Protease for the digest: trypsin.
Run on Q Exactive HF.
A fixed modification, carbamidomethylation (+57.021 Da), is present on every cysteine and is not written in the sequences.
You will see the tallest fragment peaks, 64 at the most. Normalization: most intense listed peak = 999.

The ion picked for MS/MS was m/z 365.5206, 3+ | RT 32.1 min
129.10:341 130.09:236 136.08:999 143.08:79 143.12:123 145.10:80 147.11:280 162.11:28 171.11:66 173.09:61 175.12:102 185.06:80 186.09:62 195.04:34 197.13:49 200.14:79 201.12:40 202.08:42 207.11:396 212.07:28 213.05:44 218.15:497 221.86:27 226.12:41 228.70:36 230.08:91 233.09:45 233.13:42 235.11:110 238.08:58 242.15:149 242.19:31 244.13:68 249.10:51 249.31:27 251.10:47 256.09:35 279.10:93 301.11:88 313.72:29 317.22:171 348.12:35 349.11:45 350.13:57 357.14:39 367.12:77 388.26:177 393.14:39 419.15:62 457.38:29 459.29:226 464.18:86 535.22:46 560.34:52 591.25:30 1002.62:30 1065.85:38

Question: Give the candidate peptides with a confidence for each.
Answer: AYDNATAAVAK 99%

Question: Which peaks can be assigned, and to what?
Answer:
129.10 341 y1-H2O
130.09 236 y1-NH3
136.08 999 immonium Y
143.08 79 AA internal
143.12 123 AV-CO internal
145.10 80 AT-CO internal
147.11 280 y1
162.11 28 ?
171.11 66 AV internal
173.09 61 AT internal
175.12 102 ?
185.06 80 ?
186.09 62 NA internal
195.04 34 ?
197.13 49 ?
200.14 79 y2-H2O
201.12 40 y2-NH3
202.08 42 DN-CO internal
207.11 396 a2
212.07 28 ?
213.05 44 ?
218.15 497 y2
221.86 27 ?
226.12 41 ATA-H2O internal
228.70 36 ?
230.08 91 DN internal
233.09 45 ?
233.13 42 ?
235.11 110 b2
238.08 58 ?
242.15 149 AAV internal
242.19 31 ?
244.13 68 ATA internal
249.10 51 ?
249.31 27 ?
251.10 47 YD-CO internal
256.09 35 ?
279.10 93 YD internal
301.11 88 DNA internal
313.72 29 ?
317.22 171 y3
348.12 35 ?
349.11 45 ?
350.13 57 b3
357.14 39 ?
367.12 77 ?
388.26 177 y4
393.14 39 YDN internal
419.15 62 ?
457.38 29 ?
459.29 226 y5
464.18 86 b4
535.22 46 b5
560.34 52 y6
591.25 30 ?
1002.62 30 ?
1065.85 38 ?

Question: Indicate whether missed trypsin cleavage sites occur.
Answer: No missed cleavages.

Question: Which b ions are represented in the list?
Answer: b2, b3, b4 and b5.